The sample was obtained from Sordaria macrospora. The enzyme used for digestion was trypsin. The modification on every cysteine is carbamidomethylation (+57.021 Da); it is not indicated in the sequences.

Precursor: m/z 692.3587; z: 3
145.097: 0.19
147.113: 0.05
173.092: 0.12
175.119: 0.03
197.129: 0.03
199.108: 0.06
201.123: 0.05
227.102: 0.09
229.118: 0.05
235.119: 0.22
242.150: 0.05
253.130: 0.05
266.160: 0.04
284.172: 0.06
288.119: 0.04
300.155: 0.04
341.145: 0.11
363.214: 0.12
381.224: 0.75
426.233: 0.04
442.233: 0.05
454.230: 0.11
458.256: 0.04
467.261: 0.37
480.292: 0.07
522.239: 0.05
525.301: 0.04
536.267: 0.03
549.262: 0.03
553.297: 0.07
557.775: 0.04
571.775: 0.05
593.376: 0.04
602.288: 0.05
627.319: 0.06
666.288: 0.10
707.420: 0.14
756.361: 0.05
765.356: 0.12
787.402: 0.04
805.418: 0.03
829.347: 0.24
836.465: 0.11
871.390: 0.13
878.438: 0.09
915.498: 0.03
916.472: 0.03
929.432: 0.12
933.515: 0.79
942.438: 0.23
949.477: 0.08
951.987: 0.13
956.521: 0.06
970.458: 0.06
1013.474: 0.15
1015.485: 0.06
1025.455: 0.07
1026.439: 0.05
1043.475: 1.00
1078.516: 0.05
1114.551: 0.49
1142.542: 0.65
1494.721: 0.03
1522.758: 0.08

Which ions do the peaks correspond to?
145.10 a2; 147.11 y1; 173.09 b2; 197.13 internal VP; 199.11 internal PE-CO; 201.12 internal EV-CO; 227.10 internal PE; 229.12 internal EV; 235.12 internal PH; 266.16 y2-H2O; 284.17 y2; 288.12 b3; 341.15 internal PEN; 363.21 y3-H2O; 381.22 y3; 454.23 internal PENL; 458.26 y8-H2O 2+; 467.26 y8 2+; 480.29 y4; 522.24 b10 2+; 553.30 internal PENLV; 571.78 b11 2+; 593.38 y5; 707.42 y6; 836.47 y7; 915.50 y8-H2O; 929.43 b9; 933.52 y8; 951.99 y17 2+; 1015.49 a10; 1025.46 b10-H2O; 1026.44 b10-NH3; 1043.48 b10; 1114.55 a11; 1142.54 b11

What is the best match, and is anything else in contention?
TADEVRAEGNVPENLVPHK (confident)

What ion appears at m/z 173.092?
m/z 173.092 is b2: the first 2 residues (TA), charge 1+.

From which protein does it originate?
Glucose-6-phosphate isomerase (SMACR_00816, A0A8S9A3C7), residues 453 to 471.

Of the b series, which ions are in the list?
b2, b3, b9, b10 and b11.

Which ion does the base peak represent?
Identity of m/z 1043.475: b10 - the first 10 residues (TADEVRAEGN), charge 1+.